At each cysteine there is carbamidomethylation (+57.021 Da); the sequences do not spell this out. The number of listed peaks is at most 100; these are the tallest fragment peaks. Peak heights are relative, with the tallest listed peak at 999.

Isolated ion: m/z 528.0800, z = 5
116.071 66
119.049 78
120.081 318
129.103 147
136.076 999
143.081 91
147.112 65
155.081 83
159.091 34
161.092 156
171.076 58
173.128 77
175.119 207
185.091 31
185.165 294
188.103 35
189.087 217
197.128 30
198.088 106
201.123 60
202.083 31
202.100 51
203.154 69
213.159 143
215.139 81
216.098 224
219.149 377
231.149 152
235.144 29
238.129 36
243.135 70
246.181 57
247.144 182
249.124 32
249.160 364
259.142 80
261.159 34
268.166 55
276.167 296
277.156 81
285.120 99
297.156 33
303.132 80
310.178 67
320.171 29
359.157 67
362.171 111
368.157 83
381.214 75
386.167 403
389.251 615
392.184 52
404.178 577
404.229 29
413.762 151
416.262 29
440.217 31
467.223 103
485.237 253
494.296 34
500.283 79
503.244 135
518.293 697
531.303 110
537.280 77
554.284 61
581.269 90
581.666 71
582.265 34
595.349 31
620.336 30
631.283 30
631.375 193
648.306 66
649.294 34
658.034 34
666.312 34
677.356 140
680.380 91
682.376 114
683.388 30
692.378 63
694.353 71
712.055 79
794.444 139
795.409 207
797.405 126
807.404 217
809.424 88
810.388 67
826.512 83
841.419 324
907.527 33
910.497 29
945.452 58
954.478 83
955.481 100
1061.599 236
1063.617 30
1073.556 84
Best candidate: TSNTVYLDYRPHKPGLYLELTR
Certainty: 0.99
Modifications: none | Chemical formula: C120H186N32O35 | Calculated mass: 2635.3758 Da | Error: -4.6 ppm | Share of listed intensity explained: 58% | Backbone bonds with an ion: 15 of 21 | Source protein: Glycoprotein endo-alpha-1,2-mannosidase (MANEA, Q5SRI9) | Residues: 419-440 | Protein's organism: Homo sapiens | Residues the ladder does not order: T1-S2, L7-D8, Y9-H12, P14-G15
Fragment ions:
y1	175.119
y2	276.167
y3	389.251
y4	518.293
y5	631.375
y6	794.444
y7	907.527
y9	1061.599
y9++	531.303
y10++	595.349
y14+++	581.666
y17+++	712.055
b2	189.087
b3	303.132
b4	404.178
b5	503.244
b6	666.312
y2-NH3	259.142
y4-H2O	500.283
b2-H2O	171.076
b3-H2O	285.120
b4-H2O	386.167
b5-H2O	485.237
b6-H2O	648.306
a2	161.092
int(PG)	155.081
int(TV-CO)	173.128
int(NT-CO)	188.103
int(LT-H2O)	197.128
int(NT-H2O)	198.088
int(TV)	201.123
int(SN)	202.083
int(LT)	215.139
int(NT)	216.098
int(LE)	243.135
int(YL-CO)	249.160
int(PGL)	268.166
int(YL)	277.156
int(YR)	320.171
int(YLD)	392.184
int(YRPH)	554.284
imm(Y)	136.076

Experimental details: The origin of the sample is Homo sapiens. The proteins were cleaved with trypsin. Tandem mass spectra were obtained by HCD.